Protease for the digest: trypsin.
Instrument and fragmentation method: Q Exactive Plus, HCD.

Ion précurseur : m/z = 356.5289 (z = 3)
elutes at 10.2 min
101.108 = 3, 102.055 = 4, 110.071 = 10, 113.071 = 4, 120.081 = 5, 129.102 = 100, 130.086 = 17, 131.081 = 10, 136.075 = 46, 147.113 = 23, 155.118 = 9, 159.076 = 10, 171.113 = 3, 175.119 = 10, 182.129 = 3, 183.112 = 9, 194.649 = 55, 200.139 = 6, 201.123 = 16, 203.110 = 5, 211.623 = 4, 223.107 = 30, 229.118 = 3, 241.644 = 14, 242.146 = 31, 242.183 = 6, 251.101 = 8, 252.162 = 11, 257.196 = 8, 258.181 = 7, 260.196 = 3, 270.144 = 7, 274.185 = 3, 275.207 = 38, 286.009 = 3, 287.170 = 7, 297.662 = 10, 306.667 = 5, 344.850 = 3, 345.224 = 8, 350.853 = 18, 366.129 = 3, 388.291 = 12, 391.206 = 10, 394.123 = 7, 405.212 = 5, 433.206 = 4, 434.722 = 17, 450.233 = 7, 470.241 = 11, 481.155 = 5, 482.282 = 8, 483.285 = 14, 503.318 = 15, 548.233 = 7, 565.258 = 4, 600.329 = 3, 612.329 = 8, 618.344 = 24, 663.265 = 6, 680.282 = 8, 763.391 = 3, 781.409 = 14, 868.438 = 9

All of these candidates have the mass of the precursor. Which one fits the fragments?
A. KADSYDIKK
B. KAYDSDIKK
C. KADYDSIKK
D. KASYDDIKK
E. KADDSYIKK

Option D.

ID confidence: 0.99
Explained peaks:
m/z 129.102: y1-H2O
m/z 194.649: y3(2+)
m/z 136.075: immonium Y
m/z 275.207: y2
m/z 223.107: SY-CO internal
m/z 618.344: y5
m/z 147.113: y1
m/z 350.853: precursor-NH3(3+)
m/z 434.722: y7(2+)
m/z 130.086: y1-NH3
m/z 201.123: DI-CO internal
m/z 503.318: y4
m/z 781.409: y6
m/z 388.291: y3
m/z 252.162: y4(2+)
m/z 470.241: y8(2+)
m/z 131.081: AS-CO internal
m/z 391.206: y6(2+)
m/z 159.076: AS internal
m/z 183.112: b2-NH3
m/z 868.438: y7
m/z 251.101: SY internal
m/z 680.282: b6
m/z 257.196: y2-H2O
m/z 394.123: YDD internal
m/z 270.144: b3-NH3
m/z 450.233: b4
m/z 287.170: b3
m/z 548.233: b5-NH3
m/z 258.181: y2-NH3
m/z 200.139: b2
m/z 663.265: b6-NH3
m/z 481.155: SYDD internal
m/z 433.206: b4-NH3
m/z 565.258: b5
m/z 366.129: SYD internal
m/z 101.108: a1
m/z 229.118: DI internal
m/z 763.391: y6-H2O
m/z 182.129: b2-H2O
m/z 600.329: y5-H2O